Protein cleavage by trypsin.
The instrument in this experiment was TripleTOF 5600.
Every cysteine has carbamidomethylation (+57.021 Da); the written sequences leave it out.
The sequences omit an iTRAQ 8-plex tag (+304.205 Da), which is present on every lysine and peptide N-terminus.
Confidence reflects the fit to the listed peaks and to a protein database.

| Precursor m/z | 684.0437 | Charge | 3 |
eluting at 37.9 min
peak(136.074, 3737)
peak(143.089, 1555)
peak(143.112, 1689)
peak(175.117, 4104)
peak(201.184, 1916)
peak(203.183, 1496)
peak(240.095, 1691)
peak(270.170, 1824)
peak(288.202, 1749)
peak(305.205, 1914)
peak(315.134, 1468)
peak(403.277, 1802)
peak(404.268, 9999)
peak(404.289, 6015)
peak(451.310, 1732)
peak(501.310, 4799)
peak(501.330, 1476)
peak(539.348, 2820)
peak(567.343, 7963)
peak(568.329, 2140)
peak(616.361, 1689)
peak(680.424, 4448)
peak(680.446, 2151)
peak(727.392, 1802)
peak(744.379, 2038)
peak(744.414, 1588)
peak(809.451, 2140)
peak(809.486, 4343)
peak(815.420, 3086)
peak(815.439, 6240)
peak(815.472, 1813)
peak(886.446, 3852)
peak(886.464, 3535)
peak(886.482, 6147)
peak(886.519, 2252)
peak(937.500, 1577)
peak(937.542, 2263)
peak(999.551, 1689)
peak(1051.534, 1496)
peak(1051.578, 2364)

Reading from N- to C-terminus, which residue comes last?
That is arginine (R).

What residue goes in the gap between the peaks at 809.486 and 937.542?
The separation is 128.056, consistent with glutamine (Q) at residue mass 128.059.

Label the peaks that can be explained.
136.074 -> immonium Y | 175.117 -> y1 | 288.202 -> y2 | 501.310 -> y4 | 539.348 -> a2 | 567.343 -> b2 | 680.424 -> b3 | 744.414 -> y6 | 809.486 -> b4 | 815.420 -> y14-17^2 | 815.439 -> y7 | 886.482 -> y8 | 937.542 -> b5 | 999.551 -> y9 | 1051.578 -> b6

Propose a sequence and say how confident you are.
VYLEQNLAAQDNVLR, probability 0.99